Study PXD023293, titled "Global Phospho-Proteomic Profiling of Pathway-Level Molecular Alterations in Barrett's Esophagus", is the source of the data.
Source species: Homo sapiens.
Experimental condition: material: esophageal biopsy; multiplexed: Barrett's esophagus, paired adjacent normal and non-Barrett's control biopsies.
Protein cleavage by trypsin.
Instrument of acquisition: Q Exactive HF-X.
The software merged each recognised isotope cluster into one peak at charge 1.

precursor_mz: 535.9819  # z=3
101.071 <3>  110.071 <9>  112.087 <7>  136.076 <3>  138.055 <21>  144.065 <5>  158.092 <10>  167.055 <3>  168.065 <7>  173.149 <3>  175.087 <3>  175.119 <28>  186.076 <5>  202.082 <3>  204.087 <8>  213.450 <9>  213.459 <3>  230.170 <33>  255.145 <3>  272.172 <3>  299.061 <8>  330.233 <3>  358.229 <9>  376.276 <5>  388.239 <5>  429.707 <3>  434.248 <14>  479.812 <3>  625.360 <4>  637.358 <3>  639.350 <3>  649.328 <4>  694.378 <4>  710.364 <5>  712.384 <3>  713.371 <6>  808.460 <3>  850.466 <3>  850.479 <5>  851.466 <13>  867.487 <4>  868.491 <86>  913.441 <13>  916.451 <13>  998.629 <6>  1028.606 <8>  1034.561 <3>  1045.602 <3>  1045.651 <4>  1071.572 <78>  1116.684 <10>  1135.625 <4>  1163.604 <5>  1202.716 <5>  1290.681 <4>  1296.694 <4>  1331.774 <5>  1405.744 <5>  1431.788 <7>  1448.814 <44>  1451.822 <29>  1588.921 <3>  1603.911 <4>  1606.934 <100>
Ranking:
  (tmt)-QIK(tmt)ESASQTR - 0.90
Monoisotopic mass: 1604.9252 Da
Precursor error: -0.8 ppm
Explained intensity: 15%
Bond coverage: 5 of 9
From protein: Cytokine receptor-like factor 3 (CRLF3, Q8IUI8)
Organism: Homo sapiens
What each peak is: imm Q 101.071, imm R-NH3 112.087, y1-NH3 158.092, y1 175.119, whole tag 230.170, a1 330.233, b1 358.229, y6 649.328, y8 1135.625, b7 1202.716